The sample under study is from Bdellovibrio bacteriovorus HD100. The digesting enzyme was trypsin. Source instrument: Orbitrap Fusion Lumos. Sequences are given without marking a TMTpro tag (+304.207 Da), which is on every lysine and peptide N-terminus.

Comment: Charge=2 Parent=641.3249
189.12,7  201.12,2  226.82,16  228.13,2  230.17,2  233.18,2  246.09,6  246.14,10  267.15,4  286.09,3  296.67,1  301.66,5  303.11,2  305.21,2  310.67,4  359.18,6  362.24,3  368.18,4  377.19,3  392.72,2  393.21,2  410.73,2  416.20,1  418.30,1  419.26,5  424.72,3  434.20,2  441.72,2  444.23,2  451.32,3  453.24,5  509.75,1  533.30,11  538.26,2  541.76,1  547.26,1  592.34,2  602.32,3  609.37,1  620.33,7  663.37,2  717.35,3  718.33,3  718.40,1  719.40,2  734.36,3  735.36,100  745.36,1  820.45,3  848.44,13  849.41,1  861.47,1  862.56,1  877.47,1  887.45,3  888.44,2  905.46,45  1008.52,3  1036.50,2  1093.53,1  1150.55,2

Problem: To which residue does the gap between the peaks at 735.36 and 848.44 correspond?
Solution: The spacing of 113.08 matches leucine or isoleucine (L/I), whose residue mass is 113.08.

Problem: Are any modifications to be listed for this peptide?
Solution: No.

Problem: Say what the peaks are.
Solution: 189.12 = y2, 228.13 = y3-H2O, 246.09 = int GMG, 246.14 = y3, 303.11 = int GMGG, 305.21 = whole tag, 362.24 = b1, 377.19 = y4, 419.26 = b2, 434.20 = y5, 533.30 = b3, 592.34 = a4, 602.32 = b4-H2O, 620.33 = b4, 717.35 = b5-H2O, 718.33 = b5-NH3, 735.36 = b5, 820.45 = a6, 848.44 = b6, 877.47 = a7, 887.45 = b7-H2O, 888.44 = b7-NH3, 905.46 = b7, 1008.52 = a8, 1036.50 = b8, 1093.53 = b9, 1150.55 = b10

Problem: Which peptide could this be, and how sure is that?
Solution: GGNSDIGMGGI
Est. probability: 0.99

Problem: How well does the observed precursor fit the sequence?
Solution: Error in ppm: -0.2 (calculated m/z 641.3250).

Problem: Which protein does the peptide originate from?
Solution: Putative transcriptional regulator, LuxR family (Bd1826, Q6MM22), residues 119 to 129.

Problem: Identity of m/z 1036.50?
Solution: The signal at m/z 1036.50 is annotated b8: the first 8 residues (GGNSDIGM), charge 1+.